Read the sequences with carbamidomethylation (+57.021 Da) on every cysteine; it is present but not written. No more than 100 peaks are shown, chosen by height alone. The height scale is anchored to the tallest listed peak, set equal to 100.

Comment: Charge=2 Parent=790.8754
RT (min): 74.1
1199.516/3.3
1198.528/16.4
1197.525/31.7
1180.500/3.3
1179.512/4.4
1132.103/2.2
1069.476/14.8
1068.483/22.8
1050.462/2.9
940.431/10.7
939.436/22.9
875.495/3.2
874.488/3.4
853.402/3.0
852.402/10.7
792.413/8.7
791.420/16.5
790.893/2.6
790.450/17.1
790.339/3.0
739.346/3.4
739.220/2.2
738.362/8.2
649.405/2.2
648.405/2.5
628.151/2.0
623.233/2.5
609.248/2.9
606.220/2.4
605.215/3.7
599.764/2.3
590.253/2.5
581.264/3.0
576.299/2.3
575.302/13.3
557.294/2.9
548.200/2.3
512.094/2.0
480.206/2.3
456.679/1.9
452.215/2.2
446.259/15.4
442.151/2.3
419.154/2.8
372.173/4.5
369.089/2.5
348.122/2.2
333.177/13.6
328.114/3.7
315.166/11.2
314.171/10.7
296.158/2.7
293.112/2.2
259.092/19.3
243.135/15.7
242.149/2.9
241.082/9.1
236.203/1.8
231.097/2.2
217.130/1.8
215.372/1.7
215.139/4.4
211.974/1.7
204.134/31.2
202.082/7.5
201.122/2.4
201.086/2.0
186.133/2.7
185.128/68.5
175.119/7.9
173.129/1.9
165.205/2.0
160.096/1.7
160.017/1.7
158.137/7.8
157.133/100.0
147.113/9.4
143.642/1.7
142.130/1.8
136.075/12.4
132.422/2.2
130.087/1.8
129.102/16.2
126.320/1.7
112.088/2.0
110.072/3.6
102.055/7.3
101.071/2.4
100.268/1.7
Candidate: (+43.01)-RALEESNYELEGK, 90%
Mods: carbamylation on the N-terminus
Formula: C66H105N19O26
Mass error: -7.3 ppm
Share of listed intensity explained: 41%
Protein's organism: Homo sapiens
Observed mass: 1579.736 Da
Fragment assignments: 102.055 -> immonium E; 112.088 -> immonium R-NH3; 129.102 -> y1-H2O; 130.087 -> y1-NH3; 136.075 -> immonium Y; 147.113 -> y1; 204.134 -> y2; 296.158 -> internal ALE-H2O; 314.171 -> internal ALE; 315.166 -> y3-H2O; 333.177 -> y3; 372.173 -> internal LEE; 446.259 -> y4; 557.294 -> y5-H2O; 575.302 -> y5; 738.362 -> y6; 852.402 -> y7; 853.402 -> y7+i; 939.436 -> y8; 940.431 -> y8+i; 1050.462 -> y9-H2O; 1068.483 -> y9; 1179.512 -> y10-H2O; 1180.500 -> y10-NH3; 1197.525 -> y10; 1198.528 -> y10+i

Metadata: Taxonomy: Homo sapiens. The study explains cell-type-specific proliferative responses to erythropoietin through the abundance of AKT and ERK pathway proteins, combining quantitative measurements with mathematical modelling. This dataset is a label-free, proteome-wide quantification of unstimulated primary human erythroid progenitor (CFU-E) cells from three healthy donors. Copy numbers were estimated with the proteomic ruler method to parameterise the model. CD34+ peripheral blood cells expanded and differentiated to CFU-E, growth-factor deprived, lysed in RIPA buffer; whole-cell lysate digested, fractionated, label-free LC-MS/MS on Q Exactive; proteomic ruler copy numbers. Experimental condition: strain: primary erythroid progenitor (CFU-E) cells; material: whole cell lysate; clinical group: healthy donor; treatment: unstimulated, growth factor deprived; method: label-free LC-MS/MS, Q Exactive. Fragmentation was carried out by HCD.